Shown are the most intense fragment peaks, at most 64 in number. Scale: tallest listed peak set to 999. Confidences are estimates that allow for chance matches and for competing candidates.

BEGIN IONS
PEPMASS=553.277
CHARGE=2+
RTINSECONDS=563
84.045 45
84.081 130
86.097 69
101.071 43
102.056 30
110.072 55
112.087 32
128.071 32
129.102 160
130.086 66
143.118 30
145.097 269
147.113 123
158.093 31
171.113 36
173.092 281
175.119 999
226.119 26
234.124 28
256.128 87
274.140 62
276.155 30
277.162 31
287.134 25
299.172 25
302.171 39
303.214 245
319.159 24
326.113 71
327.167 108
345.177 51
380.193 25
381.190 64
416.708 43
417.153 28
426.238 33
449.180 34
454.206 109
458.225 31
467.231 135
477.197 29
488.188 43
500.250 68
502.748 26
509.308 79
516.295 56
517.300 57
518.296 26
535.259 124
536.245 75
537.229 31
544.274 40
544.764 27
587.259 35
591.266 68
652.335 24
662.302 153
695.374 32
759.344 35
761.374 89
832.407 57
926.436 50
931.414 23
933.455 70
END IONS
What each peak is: y1 at 175.119 | y2 at 303.214 | y3 at 454.206 | y4 at 591.266 | y5 at 662.302 | y6 at 761.374 | y6++ at 381.190 | y7 at 832.407 | y7++ at 416.708 | y8 at 933.455 | y8++ at 467.231 | y9++ at 502.748 | b2 at 173.092 | b3 at 274.140 | b4 at 345.177 | b7 at 652.335 | y1-NH3 at 158.093 | y8-H2O++ at 458.225 | b3-H2O at 256.128 | b4-H2O at 327.167 | b5-H2O at 426.238 | a2 at 145.097 | prec-H2O++ at 544.274 | prec-NH3++ at 544.764 | internal-AV-CO at 143.118 | internal-AV at 171.113 | internal-HC[Trioxidation]K at 417.153 | internal-AHC[Trioxidation]K at 488.188 | immonium K-NH3 at 84.081 | immonium H at 110.072 | immonium R-NH3 at 112.087
ID: TATAVAHC[Trioxidation]KR
How sure: 0.90
Next best: none
Modifications: trioxidation on C8; Calculated monoisotopic mass: 1104.5346 Da; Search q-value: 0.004; Protein: Small ribosomal subunit protein uS9 (RPS16, P62249); Species: Homo sapiens; Neutral mass: 1104.539 Da

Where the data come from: Sample source (organism): Homo sapiens. Cleavage enzyme: trypsin. The instrument was Q Exactive Plus, and the fragmentation method was HCD.